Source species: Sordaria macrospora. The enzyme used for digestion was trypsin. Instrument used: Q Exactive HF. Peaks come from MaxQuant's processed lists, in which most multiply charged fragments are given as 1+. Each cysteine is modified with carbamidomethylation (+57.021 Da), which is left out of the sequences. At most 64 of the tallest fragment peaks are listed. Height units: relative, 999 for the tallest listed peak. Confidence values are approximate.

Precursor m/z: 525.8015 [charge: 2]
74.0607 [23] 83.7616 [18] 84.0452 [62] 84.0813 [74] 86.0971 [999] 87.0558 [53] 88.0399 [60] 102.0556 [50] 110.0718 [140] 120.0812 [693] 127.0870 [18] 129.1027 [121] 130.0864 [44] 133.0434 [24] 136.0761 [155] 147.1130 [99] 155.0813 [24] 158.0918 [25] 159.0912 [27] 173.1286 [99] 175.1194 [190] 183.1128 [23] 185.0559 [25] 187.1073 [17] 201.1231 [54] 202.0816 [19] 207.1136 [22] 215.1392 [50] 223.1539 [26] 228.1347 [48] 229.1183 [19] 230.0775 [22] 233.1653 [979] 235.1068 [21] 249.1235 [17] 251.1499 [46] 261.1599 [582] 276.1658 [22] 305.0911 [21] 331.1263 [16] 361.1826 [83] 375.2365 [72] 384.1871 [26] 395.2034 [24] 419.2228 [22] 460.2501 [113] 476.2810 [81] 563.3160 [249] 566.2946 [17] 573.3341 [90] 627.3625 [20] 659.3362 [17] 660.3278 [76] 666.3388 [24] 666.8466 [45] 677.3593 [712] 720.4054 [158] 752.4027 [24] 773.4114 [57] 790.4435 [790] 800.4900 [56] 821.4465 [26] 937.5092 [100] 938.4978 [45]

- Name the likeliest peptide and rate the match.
  1) LFINSTVTR (0.99)

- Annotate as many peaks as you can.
  86.0971 (imm. L/I), 233.1653 (a2), 790.4435 (y7), 677.3593 (y6), 120.0812 (imm. F), 261.1599 (b2), 563.3160 (y5), 175.1194 (y1), 460.2501 (y8-H2O^2+), 937.5092 (y8), 173.1286 (TV-CO internal), 476.2810 (y4), 660.3278 (y6-NH3), 375.2365 (y3), 773.4114 (y7-NH3), 201.1231 (TV internal), 87.0558 (imm. N), 228.1347 (IN internal), 158.0918 (y1-NH3), 74.0607 (imm. T), 183.1128 (TV-H2O internal), 276.1658 (y2), 202.0816 (NS internal), 659.3362 (b6-NH3)

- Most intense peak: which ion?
  The ion at m/z 86.0971 is imm. L/I, corresponding to the immonium ion of leucine or isoleucine.

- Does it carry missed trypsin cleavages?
  There are none.